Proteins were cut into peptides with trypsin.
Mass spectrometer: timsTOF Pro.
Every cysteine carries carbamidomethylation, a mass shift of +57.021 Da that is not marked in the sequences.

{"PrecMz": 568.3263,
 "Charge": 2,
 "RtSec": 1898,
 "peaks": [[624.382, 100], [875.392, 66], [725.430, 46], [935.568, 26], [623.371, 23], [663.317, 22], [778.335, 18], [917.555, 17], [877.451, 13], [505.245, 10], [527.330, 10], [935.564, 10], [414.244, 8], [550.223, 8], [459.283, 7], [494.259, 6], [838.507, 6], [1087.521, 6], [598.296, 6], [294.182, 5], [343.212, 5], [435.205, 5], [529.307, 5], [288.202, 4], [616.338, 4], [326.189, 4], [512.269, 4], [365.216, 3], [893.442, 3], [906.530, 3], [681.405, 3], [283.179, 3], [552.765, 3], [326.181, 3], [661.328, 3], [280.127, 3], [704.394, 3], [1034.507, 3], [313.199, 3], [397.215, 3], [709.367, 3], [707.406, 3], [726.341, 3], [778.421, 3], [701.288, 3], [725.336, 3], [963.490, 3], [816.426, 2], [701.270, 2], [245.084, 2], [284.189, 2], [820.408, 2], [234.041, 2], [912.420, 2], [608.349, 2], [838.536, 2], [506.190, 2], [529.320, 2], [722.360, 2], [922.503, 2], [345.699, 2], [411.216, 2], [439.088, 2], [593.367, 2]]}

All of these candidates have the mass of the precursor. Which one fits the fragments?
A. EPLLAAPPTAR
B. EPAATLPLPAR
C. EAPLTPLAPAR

C, peptide EAPLTPLAPAR. Matches (b and y ions) = 0 for A, 2 for B and 9 for C.

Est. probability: 99%
Interpreted peaks: b3-H2O at 280.127, y3-NH3 at 326.181, y3 at 343.212, y4-NH3 at 397.215, b4 at 411.216, y4 at 414.244, y9-H2O++ at 459.283, b5-H2O at 494.259, b5 at 512.269, y5 at 527.330, internal-PLTPLA at 593.367, y6 at 624.382, b7-H2O at 704.394, y7-H2O at 707.406, y7 at 725.430, y8 at 838.507, y9-H2O at 917.555, y9 at 935.568